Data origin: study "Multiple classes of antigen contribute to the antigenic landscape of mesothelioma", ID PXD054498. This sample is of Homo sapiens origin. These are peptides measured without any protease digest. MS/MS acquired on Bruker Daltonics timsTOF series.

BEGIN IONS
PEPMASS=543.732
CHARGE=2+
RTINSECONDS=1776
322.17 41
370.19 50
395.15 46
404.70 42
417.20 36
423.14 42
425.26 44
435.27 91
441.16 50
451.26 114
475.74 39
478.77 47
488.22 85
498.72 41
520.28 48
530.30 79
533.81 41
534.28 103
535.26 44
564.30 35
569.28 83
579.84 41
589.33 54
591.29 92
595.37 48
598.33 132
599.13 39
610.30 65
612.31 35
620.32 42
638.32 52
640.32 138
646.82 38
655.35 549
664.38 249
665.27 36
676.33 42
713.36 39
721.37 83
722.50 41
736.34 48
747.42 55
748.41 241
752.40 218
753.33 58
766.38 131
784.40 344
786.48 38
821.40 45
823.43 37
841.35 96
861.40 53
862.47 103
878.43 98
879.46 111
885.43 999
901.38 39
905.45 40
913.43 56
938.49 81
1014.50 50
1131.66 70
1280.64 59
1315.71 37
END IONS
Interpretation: DEAMAIGGHW
Confidence: 60%
Other contenders: none
Observed mass: 1085.449 Da
Fragment assignments: y5 (569.28), y6 (640.32)
Probably co-isolated: AETEGYLRF (2+, m/z 543.26): y3 (435.27), y4 (598.33), y5 (655.35), y6 (784.40), y7 (885.43), y8 (1014.50)